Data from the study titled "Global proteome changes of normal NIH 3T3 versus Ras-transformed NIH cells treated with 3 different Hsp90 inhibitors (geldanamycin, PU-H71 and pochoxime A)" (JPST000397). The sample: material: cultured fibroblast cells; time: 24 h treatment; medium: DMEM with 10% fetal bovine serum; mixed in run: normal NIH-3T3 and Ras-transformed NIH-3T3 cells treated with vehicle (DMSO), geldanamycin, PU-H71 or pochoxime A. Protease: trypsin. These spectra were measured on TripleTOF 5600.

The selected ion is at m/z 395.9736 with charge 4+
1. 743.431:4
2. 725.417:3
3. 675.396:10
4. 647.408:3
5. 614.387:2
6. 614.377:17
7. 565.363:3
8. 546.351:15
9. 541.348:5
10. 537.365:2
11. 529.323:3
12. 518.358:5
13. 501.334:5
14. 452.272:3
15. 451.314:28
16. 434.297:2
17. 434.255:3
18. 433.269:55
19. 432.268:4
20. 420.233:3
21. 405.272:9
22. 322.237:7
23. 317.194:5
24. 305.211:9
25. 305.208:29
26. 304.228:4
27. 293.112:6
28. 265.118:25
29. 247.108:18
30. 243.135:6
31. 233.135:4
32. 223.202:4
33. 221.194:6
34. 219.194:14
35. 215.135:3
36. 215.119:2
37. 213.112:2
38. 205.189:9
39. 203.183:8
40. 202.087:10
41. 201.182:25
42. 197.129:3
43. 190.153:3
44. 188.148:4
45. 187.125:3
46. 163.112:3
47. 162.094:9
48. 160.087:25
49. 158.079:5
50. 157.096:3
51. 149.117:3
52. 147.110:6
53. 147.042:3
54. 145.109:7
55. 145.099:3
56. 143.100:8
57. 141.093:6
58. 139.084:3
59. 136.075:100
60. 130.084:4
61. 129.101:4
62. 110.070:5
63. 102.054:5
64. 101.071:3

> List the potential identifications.
[iTRAQ8plex]-QIEYEYK[iTRAQ8plex] (secure, 99%)

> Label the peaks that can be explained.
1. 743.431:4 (y3)
2. 725.417:3 (y3-18)
3. 675.396:10 (b3)
4. 647.408:3 (a3)
5. 614.387:2 (?)
6. 614.377:17 (y2)
7. 565.363:3 (?)
8. 546.351:15 (b2)
9. 541.348:5 (?)
10. 537.365:2 (?)
11. 529.323:3 (b2-17)
12. 518.358:5 (a2)
13. 501.334:5 (?)
14. 452.272:3 (?)
15. 451.314:28 (y1)
16. 434.297:2 (y1-17)
17. 434.255:3 (?)
18. 433.269:55 (b1)
19. 432.268:4 (?)
20. 420.233:3 (?)
21. 405.272:9 (a1)
22. 322.237:7 (?)
23. 317.194:5 (?)
24. 305.211:9 (intact tag)
25. 305.208:29 (?)
26. 304.228:4 (?)
27. 293.112:6 (EY internal)
28. 265.118:25 (EY-28 internal)
29. 247.108:18 (?)
30. 243.135:6 (IE internal)
31. 233.135:4 (?)
32. 223.202:4 (?)
33. 221.194:6 (?)
34. 219.194:14 (?)
35. 215.135:3 (?)
36. 215.119:2 (?)
37. 213.112:2 (?)
38. 205.189:9 (?)
39. 203.183:8 (?)
40. 202.087:10 (?)
41. 201.182:25 (?)
42. 197.129:3 (?)
43. 190.153:3 (?)
44. 188.148:4 (?)
45. 187.125:3 (?)
46. 163.112:3 (?)
47. 162.094:9 (?)
48. 160.087:25 (?)
49. 158.079:5 (?)
50. 157.096:3 (?)
51. 149.117:3 (?)
52. 147.110:6 (?)
53. 147.042:3 (?)
54. 145.109:7 (?)
55. 145.099:3 (?)
56. 143.100:8 (?)
57. 141.093:6 (?)
58. 139.084:3 (?)
59. 136.075:100 (immonium Y)
60. 130.084:4 (?)
61. 129.101:4 (?)
62. 110.070:5 (?)
63. 102.054:5 (immonium E)
64. 101.071:3 (immonium Q)

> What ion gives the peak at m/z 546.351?
m/z 546.351 represents b2, namely the first 2 residues (QI), charge 1+.